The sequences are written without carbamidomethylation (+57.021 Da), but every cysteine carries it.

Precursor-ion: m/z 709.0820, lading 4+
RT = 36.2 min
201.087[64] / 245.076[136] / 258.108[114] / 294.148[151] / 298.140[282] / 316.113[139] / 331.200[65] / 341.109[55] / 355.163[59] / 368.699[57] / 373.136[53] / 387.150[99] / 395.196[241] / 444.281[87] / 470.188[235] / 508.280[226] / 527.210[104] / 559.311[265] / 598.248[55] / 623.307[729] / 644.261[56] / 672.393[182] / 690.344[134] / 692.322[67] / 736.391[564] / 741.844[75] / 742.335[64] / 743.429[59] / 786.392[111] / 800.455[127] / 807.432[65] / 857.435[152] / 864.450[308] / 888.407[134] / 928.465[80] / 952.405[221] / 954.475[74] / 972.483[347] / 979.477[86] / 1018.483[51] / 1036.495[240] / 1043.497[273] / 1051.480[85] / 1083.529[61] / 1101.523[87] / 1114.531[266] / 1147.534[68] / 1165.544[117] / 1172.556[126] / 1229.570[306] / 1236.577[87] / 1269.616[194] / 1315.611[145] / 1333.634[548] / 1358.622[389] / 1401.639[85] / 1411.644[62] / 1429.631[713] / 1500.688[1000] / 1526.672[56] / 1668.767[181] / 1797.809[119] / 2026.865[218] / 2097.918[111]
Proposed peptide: VKKDEDAADAADEAAPAEGDGAIDLTM(+15.99)K (high)
Modified residues: oxidation on M27
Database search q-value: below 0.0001
Source protein: Translation initiation factor IF2/IF5 domain-containing protein (SMACR_07512, A0A8S8ZUL0)
Protein's organism: Sordaria macrospora
Order not shown by the fragments: V1-A7, D9-A10, M27-K28
Peak annotations:
201.09 → int EA
245.08 → int DE
258.11 → int DAA
294.15 → y2
298.14 → int PAE
316.11 → int EDA
331.20 → y3-64
355.16 → int PAEG
368.70 → y6^2
373.14 → int DAAD
387.15 → int EDAA
395.20 → y3
444.28 → y4-64
470.19 → int PAEGD
508.28 → y4
527.21 → int PAEGDG
559.31 → y5-64
623.31 → y5
672.39 → y6-64
736.39 → y6
741.84 → b15-18^2
742.34 → b15-17^2
743.43 → y7-64
786.39 → b7
800.46 → y8-64
807.43 → y7
857.44 → b8
864.45 → y8
979.48 → y9
1018.48 → y10-18
1036.50 → y10
1043.50 → b10
1114.53 → b11
1147.53 → y11-18
1165.54 → y11
1229.57 → b12
1236.58 → y12
1315.61 → y13-18
1333.63 → y13
1358.62 → b13
1411.64 → b14-18
1429.63 → b14
1500.69 → b15
1668.77 → b17
1797.81 → b18
2026.87 → b21
2097.92 → b22

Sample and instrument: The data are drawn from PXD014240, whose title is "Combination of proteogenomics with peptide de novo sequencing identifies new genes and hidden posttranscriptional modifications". The sample comes from Sordaria macrospora. Sample conditions: strain: R19027 (wild type); genotype: wild type; genome: PRJNA391581; material: mycelium; time: 7 days; medium: BMM liquid medium; method: trypsin digestion, pH 8. The protease used was trypsin.